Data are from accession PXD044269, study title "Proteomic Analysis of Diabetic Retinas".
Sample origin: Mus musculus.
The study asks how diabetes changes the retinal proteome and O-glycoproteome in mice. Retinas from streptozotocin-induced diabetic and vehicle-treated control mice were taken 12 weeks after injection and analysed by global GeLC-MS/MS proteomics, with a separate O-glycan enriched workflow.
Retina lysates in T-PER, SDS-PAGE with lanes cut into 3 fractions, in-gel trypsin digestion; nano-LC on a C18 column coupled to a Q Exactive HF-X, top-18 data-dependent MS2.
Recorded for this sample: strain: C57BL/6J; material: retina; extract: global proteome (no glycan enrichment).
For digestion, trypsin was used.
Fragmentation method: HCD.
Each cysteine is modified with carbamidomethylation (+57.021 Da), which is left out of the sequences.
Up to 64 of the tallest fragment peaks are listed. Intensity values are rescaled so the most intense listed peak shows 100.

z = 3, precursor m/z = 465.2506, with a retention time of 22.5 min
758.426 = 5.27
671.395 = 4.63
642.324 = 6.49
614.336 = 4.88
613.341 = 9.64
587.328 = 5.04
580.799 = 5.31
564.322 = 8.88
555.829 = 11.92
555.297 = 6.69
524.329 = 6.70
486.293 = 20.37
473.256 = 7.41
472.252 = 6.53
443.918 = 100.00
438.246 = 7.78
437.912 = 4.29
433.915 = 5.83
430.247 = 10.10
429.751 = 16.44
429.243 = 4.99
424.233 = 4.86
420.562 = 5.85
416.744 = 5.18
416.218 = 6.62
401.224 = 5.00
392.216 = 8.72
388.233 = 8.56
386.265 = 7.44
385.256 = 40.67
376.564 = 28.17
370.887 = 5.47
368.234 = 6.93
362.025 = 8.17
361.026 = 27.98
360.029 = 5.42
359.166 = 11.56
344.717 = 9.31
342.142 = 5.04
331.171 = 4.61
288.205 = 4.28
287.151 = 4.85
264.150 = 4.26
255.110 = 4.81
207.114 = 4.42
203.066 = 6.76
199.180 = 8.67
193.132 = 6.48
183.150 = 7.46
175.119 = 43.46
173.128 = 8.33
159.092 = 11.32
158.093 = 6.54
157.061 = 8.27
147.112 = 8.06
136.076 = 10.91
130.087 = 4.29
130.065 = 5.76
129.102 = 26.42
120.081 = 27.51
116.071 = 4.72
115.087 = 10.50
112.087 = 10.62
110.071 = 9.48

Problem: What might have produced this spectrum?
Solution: SDRLM[Oxidation]SFRPIR (prob. 0.99)

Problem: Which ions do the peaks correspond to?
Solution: Imm-R-NH3 (112.087), Imm-F (120.081), y1-NH3 (158.093), y1 (175.119), y3^2+ (193.132), b2 (203.066), y2 (288.205), a3 (331.171), b3-NH3 (342.142), y5^2+ (344.717), b3 (359.166), y3-NH3 (368.234), y3 (385.256), y6^2+ (388.233), precursor-CH4SO^3+ (443.918), b4 (472.252), y4-NH3 (524.329), y9-H2O^2+ (587.328), b6-CH4SO (642.324), y5-NH3 (671.395), y6-NH3 (758.426)